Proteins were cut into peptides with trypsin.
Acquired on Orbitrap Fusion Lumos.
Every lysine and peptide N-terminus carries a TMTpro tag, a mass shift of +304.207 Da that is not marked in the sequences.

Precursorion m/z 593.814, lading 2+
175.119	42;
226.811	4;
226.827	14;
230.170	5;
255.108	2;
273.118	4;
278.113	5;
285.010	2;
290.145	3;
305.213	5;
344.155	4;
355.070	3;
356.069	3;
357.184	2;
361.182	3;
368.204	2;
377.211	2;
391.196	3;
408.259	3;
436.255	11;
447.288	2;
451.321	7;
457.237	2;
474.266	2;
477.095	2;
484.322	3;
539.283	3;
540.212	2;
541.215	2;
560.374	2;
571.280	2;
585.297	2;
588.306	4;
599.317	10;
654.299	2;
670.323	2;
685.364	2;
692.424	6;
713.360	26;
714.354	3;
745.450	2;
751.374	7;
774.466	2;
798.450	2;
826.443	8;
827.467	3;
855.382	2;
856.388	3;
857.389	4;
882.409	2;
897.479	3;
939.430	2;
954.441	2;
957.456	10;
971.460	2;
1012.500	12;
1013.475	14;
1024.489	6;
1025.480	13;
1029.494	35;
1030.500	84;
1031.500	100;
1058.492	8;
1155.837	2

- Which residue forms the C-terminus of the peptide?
  Arginine [R].

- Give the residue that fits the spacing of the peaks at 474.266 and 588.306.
  Observed 114.040, residue mass 114.043, matched to asparagine (N).

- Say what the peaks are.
  175.119 is y1+, 273.118 is y2-NH3+, 290.145 is y2+, 305.213 is tag ion, 344.155 is y3-NH3+, 361.182 is y3+, 391.196 is int. YNI, 408.259 is a1+, 436.255 is b1+, 457.237 is y4-NH3+, 474.266 is y4+, 571.280 is y5-NH3+, 585.297 is parent-NH3++, 588.306 is y5+, 599.317 is b2+, 685.364 is a3+, 713.360 is b3+, 751.374 is y6+, 798.450 is a4+, 826.443 is b4+, 897.479 is b5+, 1012.500 is b6+

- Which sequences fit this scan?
  1) MYNIADR (confidence 0.99)

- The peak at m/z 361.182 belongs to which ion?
  For m/z 361.182, the assignment is y3+: the last 3 residues (ADR), charge 1+.

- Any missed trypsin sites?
  No missed cleavages.

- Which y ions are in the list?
  y1, y2, y3, y4, y5 and y6.